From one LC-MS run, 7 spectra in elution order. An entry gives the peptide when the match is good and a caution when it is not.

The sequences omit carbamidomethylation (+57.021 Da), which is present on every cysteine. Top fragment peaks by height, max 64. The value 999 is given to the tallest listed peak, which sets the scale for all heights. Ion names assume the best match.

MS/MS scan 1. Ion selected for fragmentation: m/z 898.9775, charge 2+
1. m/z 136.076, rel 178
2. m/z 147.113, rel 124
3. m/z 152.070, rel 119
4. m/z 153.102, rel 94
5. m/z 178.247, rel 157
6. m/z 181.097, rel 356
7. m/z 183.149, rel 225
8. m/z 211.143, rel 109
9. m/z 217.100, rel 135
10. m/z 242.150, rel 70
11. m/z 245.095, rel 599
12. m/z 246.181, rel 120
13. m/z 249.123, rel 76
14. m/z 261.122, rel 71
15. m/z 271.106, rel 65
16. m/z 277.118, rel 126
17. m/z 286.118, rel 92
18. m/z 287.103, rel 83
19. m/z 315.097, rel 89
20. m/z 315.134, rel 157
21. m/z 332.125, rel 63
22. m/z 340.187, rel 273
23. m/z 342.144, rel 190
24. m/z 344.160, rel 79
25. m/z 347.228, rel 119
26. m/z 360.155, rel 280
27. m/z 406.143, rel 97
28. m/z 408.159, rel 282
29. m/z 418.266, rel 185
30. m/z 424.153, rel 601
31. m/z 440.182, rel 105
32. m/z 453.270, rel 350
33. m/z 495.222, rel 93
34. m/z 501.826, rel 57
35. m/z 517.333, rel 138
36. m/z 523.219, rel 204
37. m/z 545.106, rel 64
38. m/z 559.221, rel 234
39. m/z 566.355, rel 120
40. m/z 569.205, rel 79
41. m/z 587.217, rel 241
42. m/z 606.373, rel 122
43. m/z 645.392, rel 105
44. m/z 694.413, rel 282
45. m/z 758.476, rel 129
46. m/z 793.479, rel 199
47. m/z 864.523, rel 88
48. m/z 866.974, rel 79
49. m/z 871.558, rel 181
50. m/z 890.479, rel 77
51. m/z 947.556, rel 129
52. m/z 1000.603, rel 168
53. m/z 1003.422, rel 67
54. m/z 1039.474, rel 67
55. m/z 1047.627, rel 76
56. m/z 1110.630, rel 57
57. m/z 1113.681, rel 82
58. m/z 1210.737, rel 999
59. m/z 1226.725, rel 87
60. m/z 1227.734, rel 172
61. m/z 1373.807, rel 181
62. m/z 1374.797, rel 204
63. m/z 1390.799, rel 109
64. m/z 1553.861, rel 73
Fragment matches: 136.076 immonium Y; 147.113 y1; 246.181 y2; 340.187 int. PIE; 347.228 y3; 406.143 b3-H2O; 418.266 y4; 424.153 b3; 453.270 int. PIEL; 517.333 y5; 559.221 a4; 566.355 int. PIELL; 569.205 b4-H2O; 587.217 b4; 645.392 y6; 694.413 int. PIELLQ; 758.476 y7; 871.558 y8; 1000.603 y9; 1039.474 b8; 1113.681 y10; 1210.737 y11; 1373.807 y12
Best hit: M(+31.99)PYYPIELLQVATVK
Estimated confidence: low, 45%
Runners-up: M(+31.99)PYYPLELLQVATVK, low, 45%
Leucine and isoleucine cannot be told apart here.

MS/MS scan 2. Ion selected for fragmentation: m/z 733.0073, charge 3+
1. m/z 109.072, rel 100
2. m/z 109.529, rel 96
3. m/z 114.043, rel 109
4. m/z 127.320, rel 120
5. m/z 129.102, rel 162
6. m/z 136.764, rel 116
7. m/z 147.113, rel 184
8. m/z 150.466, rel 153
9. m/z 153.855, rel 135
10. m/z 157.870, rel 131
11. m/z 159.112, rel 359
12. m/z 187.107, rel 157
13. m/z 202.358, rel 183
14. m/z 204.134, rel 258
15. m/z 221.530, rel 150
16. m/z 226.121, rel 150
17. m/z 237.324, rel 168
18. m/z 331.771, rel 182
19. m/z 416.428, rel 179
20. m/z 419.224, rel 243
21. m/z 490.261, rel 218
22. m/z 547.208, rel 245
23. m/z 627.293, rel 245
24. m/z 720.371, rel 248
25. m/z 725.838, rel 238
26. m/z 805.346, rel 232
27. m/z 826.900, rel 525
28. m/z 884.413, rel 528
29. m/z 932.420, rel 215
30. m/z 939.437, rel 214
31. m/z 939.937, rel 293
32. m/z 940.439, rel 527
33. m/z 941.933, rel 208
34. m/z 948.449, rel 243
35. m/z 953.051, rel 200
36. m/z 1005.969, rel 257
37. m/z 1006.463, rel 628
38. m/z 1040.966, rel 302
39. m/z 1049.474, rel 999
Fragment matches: 129.102 y1-H2O; 147.113 y1; 159.112 a2; 187.107 b2; 204.134 y2; 419.224 y4; 490.261 y5; 627.293 y12-H2O++; 720.371 y7; 826.900 y16++; 884.413 y17++; 939.437 y18-H2O++; 939.937 y18-NH3++; 940.439 y18-NH3++ 13C; 948.449 y18++; 1040.966 y20-NH3++; 1049.474 y20++
Best hit: VSDQDGNPIELASIMVASQGK, carrying a calcium ion in place of two protons (+37.947 Da) at an undetermined site
Estimated confidence: fairly high, 90%

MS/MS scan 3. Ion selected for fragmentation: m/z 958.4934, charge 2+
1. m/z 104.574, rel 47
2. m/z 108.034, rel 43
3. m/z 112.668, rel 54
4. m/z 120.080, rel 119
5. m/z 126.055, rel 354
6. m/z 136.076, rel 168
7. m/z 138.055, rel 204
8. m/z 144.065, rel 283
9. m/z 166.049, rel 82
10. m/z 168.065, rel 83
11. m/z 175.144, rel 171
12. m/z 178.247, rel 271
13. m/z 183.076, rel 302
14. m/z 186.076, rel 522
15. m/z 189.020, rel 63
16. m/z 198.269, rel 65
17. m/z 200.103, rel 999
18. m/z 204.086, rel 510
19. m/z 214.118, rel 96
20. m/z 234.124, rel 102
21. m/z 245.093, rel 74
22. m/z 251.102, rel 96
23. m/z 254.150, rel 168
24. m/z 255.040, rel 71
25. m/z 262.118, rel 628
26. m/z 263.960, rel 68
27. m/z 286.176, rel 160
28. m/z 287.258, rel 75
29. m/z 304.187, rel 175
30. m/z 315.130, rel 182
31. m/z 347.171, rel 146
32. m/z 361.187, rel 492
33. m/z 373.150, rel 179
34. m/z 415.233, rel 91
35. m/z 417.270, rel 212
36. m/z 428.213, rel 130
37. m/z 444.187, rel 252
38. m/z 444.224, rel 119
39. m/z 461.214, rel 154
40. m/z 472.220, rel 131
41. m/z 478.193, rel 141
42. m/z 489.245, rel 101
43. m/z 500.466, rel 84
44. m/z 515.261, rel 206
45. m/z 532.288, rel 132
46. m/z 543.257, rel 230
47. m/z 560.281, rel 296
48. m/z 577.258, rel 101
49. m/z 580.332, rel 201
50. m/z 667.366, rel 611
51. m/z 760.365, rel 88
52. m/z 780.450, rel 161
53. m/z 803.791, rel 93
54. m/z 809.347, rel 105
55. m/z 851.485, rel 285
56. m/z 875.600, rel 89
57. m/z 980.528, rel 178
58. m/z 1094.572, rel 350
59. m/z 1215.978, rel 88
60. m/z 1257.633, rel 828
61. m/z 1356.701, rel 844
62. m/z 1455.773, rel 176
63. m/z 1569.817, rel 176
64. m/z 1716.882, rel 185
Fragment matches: 120.080 immonium F; 136.076 immonium Y; 183.076 b2-NH3; 200.103 b2; 214.118 int. NV; 234.124 int. FN-CO; 251.102 int. SY; 262.118 int. FN; 286.176 y2-H2O; 304.187 y2; 315.130 int. NEA; 347.171 b3; 361.187 int. FNV; 417.270 y3; 428.213 int. NEAI; 444.187 b4-NH3; 461.214 b4; 478.193 int. YNEA; 489.245 int. QFNV; 532.288 a5; 543.257 b5-NH3; 560.281 b5; 580.332 y4; 667.366 y5; 780.450 y6; 851.485 y7; 980.528 y8; 1094.572 y9; 1257.633 y10; 1356.701 y11; 1455.773 y12; 1569.817 y13; 1716.882 y14
Best hit: AQFNVVYNEAISYLE(+14.02)K(+14.02)
Estimated confidence: low, 40%

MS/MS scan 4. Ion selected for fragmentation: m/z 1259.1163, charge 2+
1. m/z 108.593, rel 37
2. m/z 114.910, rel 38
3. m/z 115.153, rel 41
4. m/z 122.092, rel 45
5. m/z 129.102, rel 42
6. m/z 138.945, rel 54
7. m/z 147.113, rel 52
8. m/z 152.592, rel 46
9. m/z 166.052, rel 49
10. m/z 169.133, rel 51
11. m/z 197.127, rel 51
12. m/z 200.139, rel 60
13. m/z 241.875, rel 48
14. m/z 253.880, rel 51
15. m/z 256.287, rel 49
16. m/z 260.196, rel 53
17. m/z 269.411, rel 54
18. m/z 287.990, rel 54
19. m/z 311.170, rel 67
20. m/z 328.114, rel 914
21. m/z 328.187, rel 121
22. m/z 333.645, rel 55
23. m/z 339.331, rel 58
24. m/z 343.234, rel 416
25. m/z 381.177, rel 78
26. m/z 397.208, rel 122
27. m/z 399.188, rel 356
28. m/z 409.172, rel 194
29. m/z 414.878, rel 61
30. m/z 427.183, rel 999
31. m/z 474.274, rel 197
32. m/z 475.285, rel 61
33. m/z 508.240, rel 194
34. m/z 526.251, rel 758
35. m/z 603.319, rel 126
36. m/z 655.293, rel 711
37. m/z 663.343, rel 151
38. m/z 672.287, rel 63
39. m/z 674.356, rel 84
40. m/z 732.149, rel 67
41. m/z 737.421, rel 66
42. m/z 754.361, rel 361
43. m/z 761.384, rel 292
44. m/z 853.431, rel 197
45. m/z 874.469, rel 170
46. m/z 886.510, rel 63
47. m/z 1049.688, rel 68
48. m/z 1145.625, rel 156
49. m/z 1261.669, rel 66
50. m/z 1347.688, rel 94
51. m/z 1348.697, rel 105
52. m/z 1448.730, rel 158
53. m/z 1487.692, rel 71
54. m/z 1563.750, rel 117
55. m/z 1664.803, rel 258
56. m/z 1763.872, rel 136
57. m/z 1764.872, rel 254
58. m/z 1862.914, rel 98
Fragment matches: 129.102 y1-H2O; 147.113 y1; 169.133 int. PV-CO; 197.127 int. PV; 328.114 b3; 328.187 int. VVE; 343.234 y3; 399.188 a4; 409.172 b4-H2O; 427.183 b4; 474.274 y4; 508.240 b5-H2O; 526.251 b5; 603.319 y5; 655.293 b6; 674.356 y6; 754.361 b7; 761.384 y7; 853.431 b8; 874.469 y8; 1145.625 y11; 1347.688 y13; 1348.697 y13 13C; 1448.730 y14; 1563.750 y15; 1664.803 y16; 1763.872 y17; 1764.872 y17 13C
Best hit: (+26.02)-EGDVVEVVTDTSDGTILSAEMPVK
Estimated confidence: fairly high, 90%
Calculated monoisotopic mass: 2516.2204 Da; Precursor error: -0.9 ppm; Bond coverage: 17 of 23; Residues whose order the peaks leave open: E1-D3, S12-D13, G14-I16, P22-V23

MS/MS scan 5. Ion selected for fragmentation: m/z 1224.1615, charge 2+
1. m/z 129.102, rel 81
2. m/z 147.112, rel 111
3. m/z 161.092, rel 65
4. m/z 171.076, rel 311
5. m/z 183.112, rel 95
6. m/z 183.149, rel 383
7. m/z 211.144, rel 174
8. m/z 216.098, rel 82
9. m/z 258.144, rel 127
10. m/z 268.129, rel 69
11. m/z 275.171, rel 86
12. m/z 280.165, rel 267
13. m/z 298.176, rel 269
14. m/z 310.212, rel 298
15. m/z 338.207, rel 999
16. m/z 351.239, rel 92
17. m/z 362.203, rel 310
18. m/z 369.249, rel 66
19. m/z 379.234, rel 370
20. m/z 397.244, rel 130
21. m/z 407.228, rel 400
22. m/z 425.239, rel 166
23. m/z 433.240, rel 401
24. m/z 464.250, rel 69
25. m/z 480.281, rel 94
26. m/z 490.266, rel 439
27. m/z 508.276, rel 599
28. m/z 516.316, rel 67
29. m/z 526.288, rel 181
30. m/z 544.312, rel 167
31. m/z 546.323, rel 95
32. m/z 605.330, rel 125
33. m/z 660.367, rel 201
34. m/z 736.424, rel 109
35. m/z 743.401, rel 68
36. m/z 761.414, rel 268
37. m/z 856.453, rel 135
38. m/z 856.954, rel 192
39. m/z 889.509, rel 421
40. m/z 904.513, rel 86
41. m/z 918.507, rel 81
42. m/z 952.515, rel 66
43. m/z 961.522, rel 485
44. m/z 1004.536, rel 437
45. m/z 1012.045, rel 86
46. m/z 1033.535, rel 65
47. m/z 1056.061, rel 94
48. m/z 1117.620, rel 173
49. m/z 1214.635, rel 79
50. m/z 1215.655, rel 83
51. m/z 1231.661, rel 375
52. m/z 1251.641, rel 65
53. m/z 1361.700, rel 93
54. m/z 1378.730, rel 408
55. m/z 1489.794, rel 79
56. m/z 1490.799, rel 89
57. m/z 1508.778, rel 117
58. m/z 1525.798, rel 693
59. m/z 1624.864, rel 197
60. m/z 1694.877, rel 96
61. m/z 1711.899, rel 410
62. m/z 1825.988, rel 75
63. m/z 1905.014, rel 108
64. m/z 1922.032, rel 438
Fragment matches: 129.102 y1-H2O; 147.112 y1; 183.149 int. PI-CO; 211.144 int. PI; 216.098 int. TN; 258.144 y2-NH3; 275.171 y2; 280.165 int. PIS-H2O; 298.176 int. PIS; 310.212 a3; 338.207 b3; 362.203 y3; 397.244 a4; 407.228 b4-H2O; 425.239 b4; 433.240 y4; 508.276 b5-H2O; 526.288 b5; 544.312 int. PISVF; 546.323 y5; 605.330 b6-H2O; 660.367 y6; 736.424 b7; 743.401 y7-H2O; 761.414 y7; 856.453 y15++; 856.954 y15++ 13C; 889.509 y8; 904.513 b9-H2O; 952.515 y17-H2O++; 961.522 y17++; 1004.536 y9; 1012.045 y18++; 1117.620 y10; 1214.635 y11-NH3; 1215.655 p-NH3++; 1231.661 y11; 1361.700 y12-NH3; 1378.730 y12; 1508.778 y13-NH3; 1525.798 y13; 1624.864 y14; 1694.877 y15-NH3; 1711.899 y15; 1905.014 y17-NH3; 1922.032 y17
Best hit: (-18.01)-ELISTPISVFFNIDKTNIASQK
Estimated confidence: medium, 75%

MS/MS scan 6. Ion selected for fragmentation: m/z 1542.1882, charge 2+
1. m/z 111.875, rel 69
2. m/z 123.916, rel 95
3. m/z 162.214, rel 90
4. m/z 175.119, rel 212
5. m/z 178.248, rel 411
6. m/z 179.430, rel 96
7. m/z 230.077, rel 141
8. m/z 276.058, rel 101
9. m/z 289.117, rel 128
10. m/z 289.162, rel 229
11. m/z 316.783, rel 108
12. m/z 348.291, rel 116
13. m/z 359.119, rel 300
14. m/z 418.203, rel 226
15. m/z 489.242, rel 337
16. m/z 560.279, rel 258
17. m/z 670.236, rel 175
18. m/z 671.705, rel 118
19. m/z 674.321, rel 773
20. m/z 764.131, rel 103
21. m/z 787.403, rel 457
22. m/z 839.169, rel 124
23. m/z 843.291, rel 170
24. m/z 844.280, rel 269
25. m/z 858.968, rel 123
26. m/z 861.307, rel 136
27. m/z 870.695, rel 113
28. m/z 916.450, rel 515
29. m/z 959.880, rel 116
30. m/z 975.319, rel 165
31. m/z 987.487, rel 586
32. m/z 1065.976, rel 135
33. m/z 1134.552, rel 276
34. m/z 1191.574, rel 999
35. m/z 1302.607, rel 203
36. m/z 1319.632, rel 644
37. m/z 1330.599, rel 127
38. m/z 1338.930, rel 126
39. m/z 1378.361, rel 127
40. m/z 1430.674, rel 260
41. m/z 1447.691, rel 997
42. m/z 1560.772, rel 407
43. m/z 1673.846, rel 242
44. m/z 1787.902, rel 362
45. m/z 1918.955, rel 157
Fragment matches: none made
Best hit: no reliable match

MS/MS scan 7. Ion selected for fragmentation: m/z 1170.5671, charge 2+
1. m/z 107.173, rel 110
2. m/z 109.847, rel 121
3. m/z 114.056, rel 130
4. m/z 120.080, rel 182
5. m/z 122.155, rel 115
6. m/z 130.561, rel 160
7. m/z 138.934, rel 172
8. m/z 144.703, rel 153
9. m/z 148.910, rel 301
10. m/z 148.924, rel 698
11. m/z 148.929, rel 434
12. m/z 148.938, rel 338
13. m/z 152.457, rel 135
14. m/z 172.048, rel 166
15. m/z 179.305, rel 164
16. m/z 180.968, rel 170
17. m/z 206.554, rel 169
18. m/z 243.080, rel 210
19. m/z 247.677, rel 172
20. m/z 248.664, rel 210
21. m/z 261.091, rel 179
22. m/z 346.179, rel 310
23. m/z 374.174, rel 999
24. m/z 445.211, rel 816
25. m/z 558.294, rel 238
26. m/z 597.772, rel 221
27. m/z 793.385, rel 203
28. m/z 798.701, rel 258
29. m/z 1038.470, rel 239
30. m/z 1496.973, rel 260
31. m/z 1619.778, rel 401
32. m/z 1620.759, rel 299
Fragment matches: 243.080 b2-H2O; 261.091 b2; 346.179 a3; 374.174 b3; 445.211 b4; 558.294 b5; 1619.778 y15
Best hit: (+42.01)-M(+15.99)ALALYPVSMQQIMDIADSGK
Estimated confidence: low, 40%

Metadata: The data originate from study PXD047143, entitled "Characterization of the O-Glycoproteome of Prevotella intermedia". Sample: Prevotella intermedia ATCC 25611 = DSM 20706. The sample: strain: ATCC 25611. Proteolysis was carried out with trypsin. Analysis was carried out on Orbitrap Fusion Lumos.